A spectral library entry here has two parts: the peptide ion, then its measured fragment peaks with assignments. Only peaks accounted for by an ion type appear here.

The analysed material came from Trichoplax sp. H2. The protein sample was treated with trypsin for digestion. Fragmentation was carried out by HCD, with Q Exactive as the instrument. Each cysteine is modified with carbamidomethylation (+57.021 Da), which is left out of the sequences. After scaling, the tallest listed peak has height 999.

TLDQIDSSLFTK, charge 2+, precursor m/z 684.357
101.071  95 (imm Q) / 120.081  97 (imm F) / 129.102  173 (y1-H2O) / 130.086  80 (y1-NH3) / 147.112  121 (y1) / 187.144  999 (a2) /
201.124  41 (int. SL) / 215.139  315 (b2) / 229.118  29 (int. LD) / 244.092  133 (int. DQ) / 248.160  47 (y2) / 290.098  23 (int. DSS) /
330.166  33 (b3) / 357.175  40 (int. LDQ) / 395.227  86 (y3) / 458.224  51 (b4) / 510.772  22 (y9-H2O²⁺) / 682.376  51 (y6) /
797.405  208 (y7) / 910.479  165 (y8) / 1038.537  26 (y9) / 1153.575  175 (y10)
Conf.: almost certain, 99%

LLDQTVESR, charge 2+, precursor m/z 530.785
74.061  21 (imm T) / 84.045  43 (imm E-H2O) / 86.097  999 (imm L/I) / 88.040  15 (imm D) / 101.071  42 (imm Q) / 102.055  16 (imm E) /
175.118  97 (y1) / 199.180  456 (a2) / 227.175  168 (b2) / 244.092  20 (int. DQ) / 342.203  20 (b3) / 357.174  12 (int. LDQ) /
490.261  83 (y4) / 522.274  21 (parent-NH3²⁺) / 591.308  110 (y5) / 719.370  99 (y6) / 834.392  344 (y7) / 947.470  44 (y8)
Conf.: almost certain, 99%